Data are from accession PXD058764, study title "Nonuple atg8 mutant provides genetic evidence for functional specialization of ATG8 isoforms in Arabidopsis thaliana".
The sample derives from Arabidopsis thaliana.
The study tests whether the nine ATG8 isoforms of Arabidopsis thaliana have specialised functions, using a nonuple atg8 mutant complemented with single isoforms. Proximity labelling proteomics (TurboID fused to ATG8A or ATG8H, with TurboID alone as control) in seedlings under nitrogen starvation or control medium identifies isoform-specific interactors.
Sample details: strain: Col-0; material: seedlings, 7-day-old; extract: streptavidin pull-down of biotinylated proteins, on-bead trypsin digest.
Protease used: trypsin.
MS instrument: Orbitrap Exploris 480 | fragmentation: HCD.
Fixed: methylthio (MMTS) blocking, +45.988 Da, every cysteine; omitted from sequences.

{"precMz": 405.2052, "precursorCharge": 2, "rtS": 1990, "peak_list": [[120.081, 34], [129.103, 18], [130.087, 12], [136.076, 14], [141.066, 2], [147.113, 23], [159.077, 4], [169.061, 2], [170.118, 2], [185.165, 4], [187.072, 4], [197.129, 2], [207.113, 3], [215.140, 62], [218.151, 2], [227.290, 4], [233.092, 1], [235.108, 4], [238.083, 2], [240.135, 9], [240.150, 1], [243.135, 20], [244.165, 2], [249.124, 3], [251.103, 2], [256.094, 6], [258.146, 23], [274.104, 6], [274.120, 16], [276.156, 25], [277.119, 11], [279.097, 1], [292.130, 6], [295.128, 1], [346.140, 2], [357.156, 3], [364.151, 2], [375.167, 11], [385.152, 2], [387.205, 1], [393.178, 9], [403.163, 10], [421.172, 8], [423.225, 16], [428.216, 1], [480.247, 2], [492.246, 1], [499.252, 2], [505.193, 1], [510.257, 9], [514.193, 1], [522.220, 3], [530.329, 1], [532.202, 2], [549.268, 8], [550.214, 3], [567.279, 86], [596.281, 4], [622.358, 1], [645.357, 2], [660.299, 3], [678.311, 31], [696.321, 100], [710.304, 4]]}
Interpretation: IEGSFEK [very strong]
Modifications: none
Elemental formula: C36H56N8O13
Share of listed intensity explained: 82%
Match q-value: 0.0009
Measured neutral mass: 808.396 Da
Fragment ions:
- 696.321: y6
- 567.279: y5
- 215.140: a2
- 120.081: imm. F
- 678.311: y6-H2O
- 276.156: y2
- 258.146: y2-H2O
- 147.113: y1
- 243.135: b2
- 129.103: y1-H2O
- 274.120: internal GSF-H2O
- 423.225: y3
- 130.087: y1-NH3
- 277.119: internal FE
- 510.257: y4
- 421.172: internal EGSF
- 549.268: y5-H2O
- 274.104: internal EGS
- 256.094: internal EGS-H2O
- 292.130: internal GSF
- 159.077: internal EG-CO
- 187.072: internal EG
- 235.108: internal SF
- 207.113: internal SF-CO
- 249.124: internal FE-CO
- 364.151: internal SFE
- 169.061: internal EG-H2O
- 346.140: internal SFE-H2O
- 492.246: y4-H2O